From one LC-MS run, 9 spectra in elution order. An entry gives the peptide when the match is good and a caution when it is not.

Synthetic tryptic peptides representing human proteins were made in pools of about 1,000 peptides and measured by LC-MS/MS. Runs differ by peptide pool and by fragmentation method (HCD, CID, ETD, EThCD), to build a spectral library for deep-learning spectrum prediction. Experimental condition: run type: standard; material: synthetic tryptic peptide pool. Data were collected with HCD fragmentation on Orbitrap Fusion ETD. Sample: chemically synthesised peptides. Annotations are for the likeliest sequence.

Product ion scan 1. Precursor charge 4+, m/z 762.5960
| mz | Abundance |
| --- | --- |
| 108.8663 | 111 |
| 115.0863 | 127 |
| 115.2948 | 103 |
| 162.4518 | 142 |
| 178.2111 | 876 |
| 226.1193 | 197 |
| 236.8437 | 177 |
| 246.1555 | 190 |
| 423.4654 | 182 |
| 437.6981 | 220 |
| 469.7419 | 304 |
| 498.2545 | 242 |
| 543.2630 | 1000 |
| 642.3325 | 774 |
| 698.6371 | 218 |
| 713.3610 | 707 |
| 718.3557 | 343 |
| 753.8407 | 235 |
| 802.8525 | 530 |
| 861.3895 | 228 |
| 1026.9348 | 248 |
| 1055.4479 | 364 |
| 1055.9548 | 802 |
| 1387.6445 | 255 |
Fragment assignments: 543.2630 is y5, 642.3325 is y6 +V, 713.3610 is y7 +A, 469.7419 is y9^2 +PQ, 498.2545 is y10^2 +G, 226.1193 is b3 +GPA, 861.3895 is b17^2, 1026.9348 is b20^2 +SED, 1055.4479 is b21^2 +G, 802.8525 is b16-H2O^2, 1055.9548 is b21^2 13C
Top candidate: GPASSHC[+57.0215]QLAHSSSNTVSEDGPQAVSSGHR
Match probability: 0.60
Close rivals: none of these (0.40)
Measured neutral mass: 3046.355 Da

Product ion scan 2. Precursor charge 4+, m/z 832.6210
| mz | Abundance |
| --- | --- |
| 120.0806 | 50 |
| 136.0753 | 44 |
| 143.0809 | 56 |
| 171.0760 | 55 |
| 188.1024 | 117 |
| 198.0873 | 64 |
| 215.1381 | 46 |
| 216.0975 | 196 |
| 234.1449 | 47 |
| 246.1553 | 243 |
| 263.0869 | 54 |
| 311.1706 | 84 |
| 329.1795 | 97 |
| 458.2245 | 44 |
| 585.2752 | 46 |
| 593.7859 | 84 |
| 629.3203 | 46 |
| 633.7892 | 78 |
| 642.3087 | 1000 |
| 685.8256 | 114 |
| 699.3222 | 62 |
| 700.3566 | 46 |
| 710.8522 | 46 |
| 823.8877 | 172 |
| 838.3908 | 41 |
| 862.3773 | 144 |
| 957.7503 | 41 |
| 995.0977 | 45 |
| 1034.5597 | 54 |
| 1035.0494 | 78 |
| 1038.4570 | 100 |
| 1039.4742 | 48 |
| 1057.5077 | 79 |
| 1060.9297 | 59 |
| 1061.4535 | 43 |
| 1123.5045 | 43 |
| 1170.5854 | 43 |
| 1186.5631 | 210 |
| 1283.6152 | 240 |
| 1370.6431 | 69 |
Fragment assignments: 246.1553 is y2 +AR, 585.2752 is y5 +HSD, 699.3222 is y6 +N, 862.3773 is y7 +Y, 1186.5631 is y10 +PNI, 593.7859 is y10^2, 1283.6152 is y11 +P, 642.3087 is y11^2, 1370.6431 is y12 +S, 685.8256 is y12^2, 838.3908 is y15^2 +ASF, 1123.5045 is y20^2, 216.0975 is b2 +NT, 329.1795 is b3 +L, 458.2245 is b4 +E, 633.7892 is y11-NH3^2, 198.0873 is b2-H2O, 311.1706 is b3-H2O, 188.1024 is a2, 215.1381 is int(TL), 120.0806 is immonium F, 136.0753 is immonium Y
Top candidate: NTLENC[+57.0215]VNHPC[+57.0215]QANASFSPPNIYNHSDAR
Match probability: 0.90
Close rivals: nothing close
Molecular formula: C138H207N45O48S2; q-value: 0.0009; Measured neutral mass: 3326.455 Da; Order not fixed by the main ion series: N1-T2, N5-H9, P10-N14, A15-F17, P20-I22, H25-D27, A28-R29

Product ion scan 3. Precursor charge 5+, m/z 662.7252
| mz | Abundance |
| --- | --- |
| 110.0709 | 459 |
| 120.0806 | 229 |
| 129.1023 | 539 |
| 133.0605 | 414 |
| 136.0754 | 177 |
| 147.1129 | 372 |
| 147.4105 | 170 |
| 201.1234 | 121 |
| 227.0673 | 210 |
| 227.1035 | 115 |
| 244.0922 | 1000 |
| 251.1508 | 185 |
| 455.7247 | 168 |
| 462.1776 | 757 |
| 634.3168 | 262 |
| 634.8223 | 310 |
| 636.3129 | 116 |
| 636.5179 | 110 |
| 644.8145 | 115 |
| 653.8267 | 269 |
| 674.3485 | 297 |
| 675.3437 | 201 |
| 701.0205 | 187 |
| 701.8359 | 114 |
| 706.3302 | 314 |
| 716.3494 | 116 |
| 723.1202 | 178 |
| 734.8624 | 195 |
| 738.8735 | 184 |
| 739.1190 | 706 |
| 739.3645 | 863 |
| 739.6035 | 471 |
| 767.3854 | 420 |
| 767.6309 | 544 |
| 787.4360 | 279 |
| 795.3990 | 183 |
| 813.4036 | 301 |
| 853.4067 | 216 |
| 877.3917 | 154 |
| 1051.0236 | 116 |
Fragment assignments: 147.1129 is y1 +K, 674.3485 is y6, 787.4360 is y7 +I, 1051.0236 is y18^2, 701.0205 is y18^3, 813.4036 is y21^3 +SHL, 244.0922 is b2 +DQ, 653.8267 is b12^2, 129.1023 is y1-H2O, 227.0673 is b2-NH3, 644.8145 is b12-H2O^2, 110.0709 is immonium H, 120.0806 is immonium F, 675.3437 is y6 13C
Top candidate: DQLGSSFHSHLPELHM[+15.9949]FQTEGKIGNQVEK
Match probability: 0.90
Close rivals: nothing close
Molecular formula: C144H221N41O47S; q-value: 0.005; Measured neutral mass: 3308.590 Da; Order not fixed by the main ion series: D1-Q2, L3-H8, S9-L11, E13-K22, G24-E28

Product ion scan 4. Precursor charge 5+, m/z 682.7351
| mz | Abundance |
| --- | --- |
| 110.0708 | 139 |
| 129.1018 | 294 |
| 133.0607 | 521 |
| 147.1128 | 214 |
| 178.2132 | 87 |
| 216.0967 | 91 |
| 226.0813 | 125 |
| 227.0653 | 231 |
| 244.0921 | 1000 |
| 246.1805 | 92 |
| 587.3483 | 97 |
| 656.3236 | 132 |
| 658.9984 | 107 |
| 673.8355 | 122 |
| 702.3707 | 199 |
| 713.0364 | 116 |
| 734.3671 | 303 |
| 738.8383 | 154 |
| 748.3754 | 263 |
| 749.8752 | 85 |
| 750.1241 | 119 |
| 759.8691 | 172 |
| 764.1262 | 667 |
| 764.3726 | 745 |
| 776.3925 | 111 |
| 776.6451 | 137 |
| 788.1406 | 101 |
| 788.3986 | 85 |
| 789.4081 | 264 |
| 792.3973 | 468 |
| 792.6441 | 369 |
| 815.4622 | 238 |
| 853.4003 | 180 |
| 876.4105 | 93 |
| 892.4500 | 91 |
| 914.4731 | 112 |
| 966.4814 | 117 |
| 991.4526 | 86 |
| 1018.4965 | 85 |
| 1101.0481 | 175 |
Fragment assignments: 147.1128 is y1 +K, 246.1805 is y2 +V, 587.3483 is y5 +NQV, 702.3707 is y6 +D, 815.4622 is y7 +I, 789.4081 is y13^2, 914.4731 is y15^2 +HI, 658.9984 is y16^3 +M[+15.9949], 1101.0481 is y18^2 +PE, 734.3671 is y18^3, 892.4500 is y22^3, 1018.4965 is y26^3, 244.0921 is b2 +DQ, 129.1018 is y1-H2O, 226.0813 is b2-H2O, 227.0653 is b2-NH3, 216.0967 is a2, 110.0708 is immonium H
Top candidate: DQLGSSFHSHLPEM[+15.9949]HIFQTEEKIDNQVVK
Match probability: 0.90
Close rivals: nothing close
Molecular formula: C149H229N41O49S; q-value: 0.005; Measured neutral mass: 3408.639 Da; Order not fixed by the main ion series: D1-Q2, G4-F7, H8-L11, P12-E13, H15-I16, F17-K22, N25-V27

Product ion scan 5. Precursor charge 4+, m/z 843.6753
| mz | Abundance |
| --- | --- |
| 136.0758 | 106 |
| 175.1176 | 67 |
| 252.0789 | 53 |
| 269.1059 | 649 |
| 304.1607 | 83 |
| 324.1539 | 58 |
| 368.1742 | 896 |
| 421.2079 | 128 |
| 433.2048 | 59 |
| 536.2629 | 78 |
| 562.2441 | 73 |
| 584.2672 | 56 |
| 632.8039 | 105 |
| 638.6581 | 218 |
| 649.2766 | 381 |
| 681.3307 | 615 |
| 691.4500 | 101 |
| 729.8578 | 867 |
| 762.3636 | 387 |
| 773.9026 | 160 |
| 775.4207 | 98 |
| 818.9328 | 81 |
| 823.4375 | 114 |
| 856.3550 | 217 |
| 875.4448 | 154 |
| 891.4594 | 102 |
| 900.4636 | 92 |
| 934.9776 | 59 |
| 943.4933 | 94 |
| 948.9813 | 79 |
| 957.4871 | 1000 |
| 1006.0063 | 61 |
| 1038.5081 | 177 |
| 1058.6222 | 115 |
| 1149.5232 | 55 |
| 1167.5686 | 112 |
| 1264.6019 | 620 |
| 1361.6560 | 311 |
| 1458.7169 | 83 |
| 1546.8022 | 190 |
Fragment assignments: 175.1176 is y1 +R, 304.1607 is y2 +E, 433.2048 is y3 +E, 562.2441 is y4 +E, 649.2766 is y5 +S, 762.3636 is y6 +L, 875.4448 is y7 +L, 1038.5081 is y8 +Y, 1264.6019 is y10 +PE, 632.8039 is y10^2, 1361.6560 is y11 +P, 681.3307 is y11^2, 1458.7169 is y12 +P, 729.8578 is y12^2, 269.1059 is b2 +MH, 368.1742 is b3 +V, 536.2629 is b5 +PA, 1058.6222 is b10, 775.4207 is b15^2, 818.9328 is b16^2 +S, 900.4636 is b17^2 +Y, 957.4871 is b18^2 +N, 638.6581 is b18^3, 1006.0063 is b19^2 +P, 891.4594 is b17-H2O^2, 948.9813 is b18-NH3^2, 324.1539 is int(PPE), 421.2079 is int(PPPE), 584.2672 is int(PPPEY), 136.0758 is immonium Y
Top candidate: MHVPAPKLALPGHAESYNPPPEYLLSEEER
Match probability: 0.99
Close rivals: nothing close
Molecular formula: C152H231N39O46S; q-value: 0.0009; Measured neutral mass: 3370.672 Da; Order not fixed by the main ion series: M1-H2, P4-A5, P6-L10, P11-E15, P21-E22

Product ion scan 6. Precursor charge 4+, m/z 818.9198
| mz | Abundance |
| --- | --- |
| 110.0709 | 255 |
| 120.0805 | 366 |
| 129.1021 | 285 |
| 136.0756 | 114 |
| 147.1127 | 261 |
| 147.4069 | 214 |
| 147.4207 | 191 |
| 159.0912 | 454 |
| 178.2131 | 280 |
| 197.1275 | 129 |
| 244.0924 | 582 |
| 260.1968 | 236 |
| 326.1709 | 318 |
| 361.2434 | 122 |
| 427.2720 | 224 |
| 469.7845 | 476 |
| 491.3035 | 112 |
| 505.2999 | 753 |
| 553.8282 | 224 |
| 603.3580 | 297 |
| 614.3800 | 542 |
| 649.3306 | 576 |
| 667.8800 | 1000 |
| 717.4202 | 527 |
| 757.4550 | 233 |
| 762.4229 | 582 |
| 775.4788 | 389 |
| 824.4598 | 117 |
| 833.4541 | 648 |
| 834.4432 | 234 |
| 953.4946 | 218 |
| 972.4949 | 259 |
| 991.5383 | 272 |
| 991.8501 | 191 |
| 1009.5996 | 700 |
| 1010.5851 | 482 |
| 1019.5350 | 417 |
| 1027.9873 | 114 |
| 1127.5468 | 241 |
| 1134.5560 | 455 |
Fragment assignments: 147.1127 is y1 +K, 260.1968 is y2 +L, 361.2434 is y3 +T, 649.3306 is y5 +C[+57.0215]Q, 762.4229 is y6 +L, 833.4541 is y7 +A, 1019.5350 is y8 +W, 1134.5560 is y9 +D, 614.3800 is b5, 469.7845 is b9^2, 1009.5996 is b10 +A, 505.2999 is b10^2, 553.8282 is b11^2 +P, 603.3580 is b12^2 +V, 667.8800 is b13^2 +E, 717.4202 is b14^2 +V, 824.4598 is b16^2 +VD, 1127.5468 is b22^2, 129.1021 is y1-H2O, 197.1275 is int(PV), 326.1709 is int(PVE), 110.0709 is immonium H, 159.0912 is immonium W, 834.4432 is y7 13C
Top candidate: HLLHLPGLGAPVEVVDM[+15.9949]GGTEDWALC[+57.0215]QTLK
Match probability: 0.99
Close rivals: nothing close
Molecular formula: C145H230N38O44S2; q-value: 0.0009; Measured neutral mass: 3271.650 Da; Order not fixed by the main ion series: H1-L5, P6-G9, V15-D16, M17-E21, C26-Q27

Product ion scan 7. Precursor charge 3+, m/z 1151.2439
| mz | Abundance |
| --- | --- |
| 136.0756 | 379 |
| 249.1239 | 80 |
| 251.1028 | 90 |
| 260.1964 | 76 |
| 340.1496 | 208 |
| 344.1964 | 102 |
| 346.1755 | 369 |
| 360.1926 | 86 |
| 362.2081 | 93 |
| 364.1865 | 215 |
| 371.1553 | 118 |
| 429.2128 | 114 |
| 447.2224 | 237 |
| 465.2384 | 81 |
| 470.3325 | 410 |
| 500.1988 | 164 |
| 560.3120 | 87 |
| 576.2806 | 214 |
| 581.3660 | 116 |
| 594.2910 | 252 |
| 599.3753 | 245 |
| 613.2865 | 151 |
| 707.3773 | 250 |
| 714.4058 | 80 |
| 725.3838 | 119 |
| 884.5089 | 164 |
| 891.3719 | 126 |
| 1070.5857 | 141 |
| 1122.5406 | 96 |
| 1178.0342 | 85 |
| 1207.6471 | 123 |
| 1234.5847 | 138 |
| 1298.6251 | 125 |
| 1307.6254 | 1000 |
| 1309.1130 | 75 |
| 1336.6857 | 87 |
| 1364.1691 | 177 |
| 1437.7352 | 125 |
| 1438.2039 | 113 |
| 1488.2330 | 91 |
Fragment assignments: 260.1964 is y2 +LK, 470.3325 is y4 +PL, 599.3753 is y5 +E, 714.4058 is y6 +D, 884.5089 is y8 +GL, 1070.5857 is y9 +W, 1207.6471 is y10 +H, 1336.6857 is y11 +E, 1307.6254 is y22^2, 1364.1691 is y23^2 +L, 1488.2330 is y25^2 +TF, 364.1865 is b3 +ISY, 725.3838 is b6 +LTF, 581.3660 is y5-H2O, 1298.6251 is y22-H2O^2, 346.1755 is b3-H2O, 560.3120 is b5-H2O, 707.3773 is b6-H2O, 249.1239 is int(TF), 251.1028 is int(SY), 344.1964 is int(LTF-H2O), 362.2081 is int(LTF), 371.1553 is int(PSAD), 465.2384 is int(SYLT), 500.1988 is int(PSADE), 613.2865 is int(PSADEI), 136.0756 is immonium Y
Top candidate: ISYLTFLPSADEIYDC[+57.0215]KVEHWGLDEPLLK
Match probability: 0.99
Close rivals: nothing close
Molecular formula: C160H239N35O48S; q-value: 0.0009; Measured neutral mass: 3450.710 Da; Order not fixed by the main ion series: I1-Y3, T5-F6, P8-V18, G22-L23, P26-L27, L28-K29

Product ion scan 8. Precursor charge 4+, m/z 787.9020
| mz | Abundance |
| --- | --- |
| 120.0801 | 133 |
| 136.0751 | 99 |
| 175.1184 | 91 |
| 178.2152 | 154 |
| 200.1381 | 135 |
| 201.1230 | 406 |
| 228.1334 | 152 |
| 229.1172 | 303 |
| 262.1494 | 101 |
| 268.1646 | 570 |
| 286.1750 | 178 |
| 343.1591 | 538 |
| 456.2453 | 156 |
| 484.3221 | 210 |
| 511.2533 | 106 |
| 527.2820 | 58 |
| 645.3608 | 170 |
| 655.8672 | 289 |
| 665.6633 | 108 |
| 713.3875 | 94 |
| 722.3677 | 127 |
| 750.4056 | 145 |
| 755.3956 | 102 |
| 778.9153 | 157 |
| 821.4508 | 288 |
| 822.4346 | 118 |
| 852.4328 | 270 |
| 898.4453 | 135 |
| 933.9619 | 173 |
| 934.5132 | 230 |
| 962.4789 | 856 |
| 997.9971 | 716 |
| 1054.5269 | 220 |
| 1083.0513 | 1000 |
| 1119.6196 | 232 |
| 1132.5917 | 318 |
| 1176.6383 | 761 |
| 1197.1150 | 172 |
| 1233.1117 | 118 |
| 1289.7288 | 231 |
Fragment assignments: 175.1184 is y1 +R, 484.3221 is y4 +LPV, 655.8672 is y11^2, 713.3875 is y12^2 +D, 778.9153 is y13^2 +M, 852.4328 is y14^2 +F, 933.9619 is y15^2 +Y, 962.4789 is y16^2 +G, 997.9971 is y17^2 +A, 665.6633 is y17^3, 1054.5269 is y18^2 +L, 1083.0513 is y19^2 +G, 722.3677 is y19^3, 1132.5917 is y20^2 +V, 755.3956 is y20^3, 1197.1150 is y21^2 +E, 898.4453 is y25^3, 229.1172 is b2 +DL, 343.1591 is b3 +N, 456.2453 is b4 +L, 527.2820 is b5 +A, 201.1230 is a2, 200.1381 is int(LN-CO), 228.1334 is int(LN), 120.0801 is immonium F, 136.0751 is immonium Y
Top candidate: DLNLAGTAEVGLAGYFMDHTVAFRDLPVR
Match probability: 0.99
Close rivals: nothing close
Molecular formula: C141H218N38O42S; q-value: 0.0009; Measured neutral mass: 3147.579 Da; Order not fixed by the main ion series: D1-L2, G6-A8, H19-D25, L26-V28

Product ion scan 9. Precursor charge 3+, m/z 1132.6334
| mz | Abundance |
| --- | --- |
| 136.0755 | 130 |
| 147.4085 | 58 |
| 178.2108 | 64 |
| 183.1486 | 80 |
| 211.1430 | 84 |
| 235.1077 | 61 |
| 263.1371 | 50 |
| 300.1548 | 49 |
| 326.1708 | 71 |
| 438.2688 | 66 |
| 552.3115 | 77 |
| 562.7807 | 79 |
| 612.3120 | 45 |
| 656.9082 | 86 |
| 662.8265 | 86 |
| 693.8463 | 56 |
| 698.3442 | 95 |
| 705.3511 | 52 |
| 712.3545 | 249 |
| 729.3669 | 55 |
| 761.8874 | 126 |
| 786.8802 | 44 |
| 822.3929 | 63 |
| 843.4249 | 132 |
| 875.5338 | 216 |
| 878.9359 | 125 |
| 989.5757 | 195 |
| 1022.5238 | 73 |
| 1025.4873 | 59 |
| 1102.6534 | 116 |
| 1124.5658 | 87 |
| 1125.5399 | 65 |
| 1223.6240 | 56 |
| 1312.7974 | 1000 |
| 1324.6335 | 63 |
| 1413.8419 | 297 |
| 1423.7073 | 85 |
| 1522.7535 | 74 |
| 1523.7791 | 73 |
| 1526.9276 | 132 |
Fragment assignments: 552.3115 is y4, 875.5338 is y7 +PLI, 438.2688 is y7^2, 989.5757 is y8 +N, 1102.6534 is y9 +L, 1312.7974 is y11 +PI, 656.9082 is y11^2, 1413.8419 is y12 +T, 1526.9276 is y13 +L, 300.1548 is b3 +ADL, 1022.5238 is b9, 1324.6335 is b12 +MGN, 662.8265 is b12^2, 1423.7073 is b13 +V, 712.3545 is b13^2, 1522.7535 is b14 +V, 761.8874 is b14^2, 843.4249 is b15^2 +Y, 878.9359 is b16^2 +A, 183.1486 is int(LP-CO), 211.1430 is int(LP), 235.1077 is int(YA), 263.1371 is int(VY), 326.1708 is int(DLP), 136.0755 is immonium Y, 1523.7791 is b14 13C
Top candidate: ADLPLDFHIMGNVVYAILTPILNPLIYTLR
Match probability: 0.90
Close rivals: nothing close
Molecular formula: C161H255N37O41S; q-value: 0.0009; Measured neutral mass: 3394.878 Da; Order not fixed by the main ion series: A1-L3, P4-I9, M10-N12, P20-I21, P24-I26, Y27-R30